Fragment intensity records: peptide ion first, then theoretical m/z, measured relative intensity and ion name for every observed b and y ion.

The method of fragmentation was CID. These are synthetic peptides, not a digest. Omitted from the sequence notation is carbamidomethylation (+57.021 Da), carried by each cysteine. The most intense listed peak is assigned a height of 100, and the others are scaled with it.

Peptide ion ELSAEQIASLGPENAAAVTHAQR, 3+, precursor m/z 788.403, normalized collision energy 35
(243.134 1) b2+;
(256.140 1) y4++;
(303.178 1) y2+;
(330.166 1) b3+;
(356.198 2) y6++;
(374.215 2) y3+;
(401.203 2) b4+;
(427.236 2) y8++;
(511.274 3) y4+;
(519.776 1) y10++;
(530.246 3) b5+;
(584.297 1) y11++;
(612.321 5) y5+;
(632.823 19) y12++;
(658.304 6) b6+;
(661.334 100) y13++;
(717.876 16) y14++;
(761.392 32) y15++;
(771.388 11) b7+;
(782.427 3) y7+;
(796.911 15) y16++;
(842.425 6) b8+;
(853.453 27) y17++;
(853.464 27) y8+;
(917.482 22) y18++;
(924.501 2) y9+;
(929.457 2) b9+;
(982.003 11) y19++;
(1017.522 8) y20++;
(1031.016 1) b21++;
(1038.544 2) y10+;
(1042.542 14) b10+;
(1061.038 18) y21++;
(1099.563 2) b11+;
(1117.580 1) y22++;
(1196.616 1) b12+;
(1264.639 1) y12+;
(1325.658 1) b13+;
(1521.777 1) y15+

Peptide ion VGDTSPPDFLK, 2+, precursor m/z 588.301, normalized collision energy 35
(260.197 1) y2+;
(272.124 7) b3+;
(310.176 1) y5++;
(358.703 2) y6++;
(373.172 11) b4+;
(402.219 1) y7++;
(407.265 7) y3+;
(452.742 1) y8++;
(460.204 30) b5+;
(510.256 1) y9++;
(522.292 1) y4+;
(538.767 1) y10++;
(557.257 6) b6+;
(619.345 3) y5+;
(654.309 1) b7+;
(716.398 100) y6+;
(769.336 3) b8+;
(803.430 30) y7+;
(904.477 11) y8+;
(916.405 2) b9+;
(1019.504 7) y9+;
(1029.489 4) b10+;
(1076.526 5) y10+

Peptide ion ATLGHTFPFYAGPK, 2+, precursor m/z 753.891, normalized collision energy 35
(244.166 3) y2+;
(301.187 11) y3+;
(343.198 2) b4+;
(364.690 1) b7++;
(372.224 8) y4+;
(390.208 1) y7++;
(413.216 2) b8++;
(480.257 26) b5+;
(486.751 1) b9++;
(514.266 1) y9++;
(535.287 10) y5+;
(568.282 2) b10++;
(581.304 33) b6+;
(582.795 34) y10++;
(603.801 3) b11++;
(611.306 28) y11++;
(632.311 2) b12++;
(667.848 48) y12++;
(680.838 3) b13++;
(682.356 6) y6+;
(718.372 19) y13++;
(728.373 31) b7+;
(779.409 88) y7+;
(825.425 1) b8+;
(926.477 87) y8+;
(972.494 5) b9+;
(1027.525 100) y9+;
(1135.557 6) b10+;
(1164.584 15) y10+;
(1206.594 6) b11+;
(1221.605 11) y11+;
(1263.616 8) b12+;
(1334.689 1) y12+;
(1360.668 2) b13+;
(1435.737 1) y13+

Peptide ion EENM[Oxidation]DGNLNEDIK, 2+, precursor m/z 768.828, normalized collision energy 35
(259.092 2) b2+;
(260.197 14) y2+;
(366.200 1) y6++;
(373.135 2) b3+;
(375.224 26) y3+;
(423.222 1) y7++;
(451.733 1) y8++;
(504.266 35) y4+;
(520.171 5) b4+;
(582.764 13) y10++;
(618.309 100) y5+;
(635.198 8) b5+;
(639.785 85) y11++;
(692.219 2) b6+;
(704.306 7) y12++;
(731.393 55) y6+;
(806.262 4) b7+;
(845.436 20) y7+;
(902.458 90) y8+;
(919.346 8) b8+;
(1017.485 56) y9+;
(1033.389 4) b9+;
(1162.432 6) b10+;
(1164.520 9) y10+;
(1277.459 13) b11+;
(1278.563 9) y11+;
(1390.543 11) b12+;
(1407.606 1) y12+

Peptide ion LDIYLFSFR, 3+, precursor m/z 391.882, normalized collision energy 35
(175.119 27) y1+;
(205.113 4) y3++;
(229.118 96) b2+;
(278.648 50) y4++;
(322.187 54) y2+;
(335.190 87) y5++;
(342.202 39) b3+;
(409.219 86) y3+;
(416.721 8) y6++;
(473.263 46) y7++;
(505.266 100) b4+;
(556.288 39) y4+;
(618.350 40) b5+;
(669.372 26) y5+;
(765.418 2) b6+

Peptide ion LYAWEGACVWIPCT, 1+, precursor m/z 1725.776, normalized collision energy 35
(534.271 1) b4+;
(663.314 1) b5+;
(676.312 1) y5+;
(720.335 1) b6+;
(775.381 1) y6+;
(791.372 1) b7+;
(935.411 1) y7+;
(951.403 1) b8+;
(1006.448 1) y8+;
(1050.471 8) b9+;
(1063.470 1) y9+;
(1192.513 2) y10+;
(1236.551 20) b10+;
(1349.635 100) b11+;
(1378.592 1) y11+;
(1446.688 1) b12+;
(1449.629 1) y12+;
(1606.718 1) b13+;
(1612.692 1) y13+

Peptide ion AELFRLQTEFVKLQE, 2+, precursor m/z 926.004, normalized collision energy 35
(276.119 1) y2+;
(314.171 1) b3+;
(389.203 3) y3+;
(429.745 1) b7++;
(446.742 1) y7++;
(461.239 1) b4+;
(480.269 1) b8++;
(497.266 1) y8++;
(517.298 20) y4+;
(544.790 3) b9++;
(616.366 10) y5+;
(617.341 10) b5+;
(617.838 10) y10++;
(618.325 7) b10++;
(667.859 3) b11++;
(695.888 1) y11++;
(730.425 6) b6+;
(731.906 4) b12++;
(763.435 10) y6+;
(769.422 2) y12++;
(788.448 95) b13++;
(825.964 24) y13++;
(852.478 57) b14++;
(858.483 21) b7+;
(890.486 1) y14++;
(892.477 3) y7+;
(959.531 10) b8+;
(993.525 6) y8+;
(1088.573 39) b9+;
(1121.584 1) y9+;
(1234.668 4) y10+;
(1235.642 34) b10+;
(1334.710 100) b11+;
(1390.769 1) y11+;
(1462.805 31) b12+;
(1537.837 1) y12+;
(1575.889 9) b13+;
(1650.921 1) y13+;
(1779.964 1) y14+

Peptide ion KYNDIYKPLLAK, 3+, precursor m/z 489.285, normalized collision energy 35
(136.074 1) Y immonium;
(147.113 2) y1+;
(166.121 1) y3++;
(218.150 2) y2+;
(261.121 1) b4++;
(271.189 5) y5++;
(292.166 3) b2+;
(317.663 1) b5++;
(331.234 2) y3+;
(335.237 2) y6++;
(399.195 1) b6++;
(406.208 1) b3+;
(416.768 2) y7++;
(444.318 1) y4+;
(463.243 1) b7++;
(473.310 1) y8++;
(521.235 9) b4+;
(530.824 2) y9++;
(541.371 28) y5+;
(568.311 1) b9++;
(587.845 6) y10++;
(624.853 1) b10++;
(634.320 4) b5+;
(669.466 100) y6+;
(797.383 8) b6+;
(832.529 5) y7+;
(925.478 1) b7+;
(945.613 1) y8+;
(1022.531 1) b8+;
(1060.640 1) y9+;
(1135.615 1) b9+;
(1174.683 1) y10+

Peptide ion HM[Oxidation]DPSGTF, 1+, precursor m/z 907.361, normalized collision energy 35
(285.102 9) b2+;
(324.155 2) y3+;
(400.129 88) b3+;
(411.187 2) y4+;
(497.181 2) b4+;
(508.240 100) y5+;
(584.213 3) b5+;
(623.267 91) y6+;
(641.235 10) b6+;
(742.282 63) b7+;
(770.303 42) y7+

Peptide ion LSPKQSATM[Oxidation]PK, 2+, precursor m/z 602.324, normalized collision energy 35
(201.123 1) b2+;
(244.166 5) y2+;
(391.201 1) y3+;
(407.227 1) b8++;
(426.271 1) b4+;
(453.739 2) y8++;
(480.745 2) b9++;
(492.249 1) y4+;
(502.266 100) y9++;
(529.271 2) b10++;
(545.782 7) y10++;
(554.330 3) b5+;
(563.286 5) y5+;
(641.362 1) b6+;
(650.318 7) y6+;
(712.399 1) b7+;
(778.376 14) y7+;
(813.446 1) b8+;
(906.471 1) y8+;
(960.482 8) b9+;
(1003.524 4) y9+;
(1057.535 1) b10+;
(1090.556 1) y10+

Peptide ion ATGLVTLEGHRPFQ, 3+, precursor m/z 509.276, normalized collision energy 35
(147.076 1) y1+;
(173.092 3) b2+;
(230.114 1) b3+;
(274.153 1) y4++;
(294.145 1) y2+;
(342.682 1) y5++;
(343.198 2) b4+;
(371.193 2) y6++;
(391.198 1) y3+;
(435.714 1) y7++;
(442.266 2) b5+;
(490.264 1) b10++;
(492.257 4) y8++;
(542.780 14) y9++;
(547.299 1) y4+;
(568.315 1) b11++;
(592.315 23) y10++;
(616.841 1) b12++;
(648.857 4) y11++;
(656.398 1) b7+;
(677.367 100) y12++;
(684.358 1) y5+;
(690.375 1) b13++;
(727.891 5) y13++;
(741.379 1) y6+;
(785.440 1) b8+;
(842.462 1) b9+;
(870.422 1) y7+

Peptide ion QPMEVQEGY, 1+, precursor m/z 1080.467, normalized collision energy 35
(357.159 18) b3+;
(368.145 3) y3+;
(486.202 18) b4+;
(496.204 89) y4+;
(585.270 57) b5+;
(595.272 23) y5+;
(713.329 39) b6+;
(724.315 17) y6+;
(842.371 100) b7+;
(855.355 29) y7+;
(899.393 51) b8+;
(952.408 15) y8+